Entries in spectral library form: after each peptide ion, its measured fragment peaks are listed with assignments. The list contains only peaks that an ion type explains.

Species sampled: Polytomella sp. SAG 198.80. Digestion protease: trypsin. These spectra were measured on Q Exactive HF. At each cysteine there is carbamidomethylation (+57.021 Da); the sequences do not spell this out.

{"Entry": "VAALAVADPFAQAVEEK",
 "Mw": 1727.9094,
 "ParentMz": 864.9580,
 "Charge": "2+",
 "peaks": [[171.112,56,"b2"],[242.149,103,"b3"],[256.165,46,"internal AAL"],[300.152,37,"internal AVE"],[327.202,100,"internal AALA"],[327.240,29,"a4"],[355.233,49,"b4"],[387.187,24,"y3-H2O"],[398.274,28,"a5"],[426.267,111,"b5"],[444.221,35,"internal PFAQ"],[504.263,49,"y4"],[515.257,50,"internal PFAQA"],[525.338,22,"b6"],[575.304,80,"y5"],[614.330,37,"internal PFAQAV"],[685.338,45,"y6-H2O"],[703.354,77,"y6"],[774.398,151,"y7"],[1000.493,98,"y9-H2O"],[1018.514,1000,"y9"],[1133.542,318,"y10"],[1204.582,346,"y11"],[1303.630,281,"y12"],[1374.681,234,"y13"]]}
Probability correct: 0.99

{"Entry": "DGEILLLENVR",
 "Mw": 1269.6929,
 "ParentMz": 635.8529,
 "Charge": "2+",
 "peaks": [[102.055,12,"imm E"],[173.055,25,"b2"],[175.118,30,"y1"],[199.180,13,"internal IL-CO"],[227.174,17,"internal IL"],[243.132,12,"internal EI"],[284.087,22,"b3-H2O"],[300.155,14,"internal GEI"],[302.097,228,"b3"],[357.174,11,"internal LEN"],[371.204,15,"y3-NH3"],[388.228,43,"y3"],[397.171,16,"b4-H2O"],[415.181,93,"b4"],[510.255,12,"b5-H2O"],[517.271,147,"y4"],[528.263,29,"b5"],[630.354,403,"y5"],[726.406,18,"y6-NH3"],[743.438,776,"y6"],[856.522,1000,"y7"],[969.605,324,"y8"]]}
Probability correct: 0.99

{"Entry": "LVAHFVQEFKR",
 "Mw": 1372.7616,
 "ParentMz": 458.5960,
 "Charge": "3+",
 "peaks": [[110.072,25,"imm H"],[120.081,27,"imm F"],[175.119,73,"y1"],[185.165,54,"a2"],[209.103,72,"internal AH"],[257.139,23,"internal HF-CO"],[285.134,33,"internal HF"],[303.214,21,"y2"],[308.172,24,"internal VAH"],[356.172,67,"internal AHF"],[364.198,29,"y8³⁺"],[387.876,20,"y9³⁺"],[450.282,70,"y3"],[537.284,19,"y8-NH3²⁺"],[545.793,181,"y8²⁺"],[568.325,26,"b5"],[579.325,119,"y4"],[690.359,73,"y5-NH3"],[707.382,219,"y5"],[806.452,421,"y6"],[953.520,1000,"y7"]]}
Probability correct: 0.99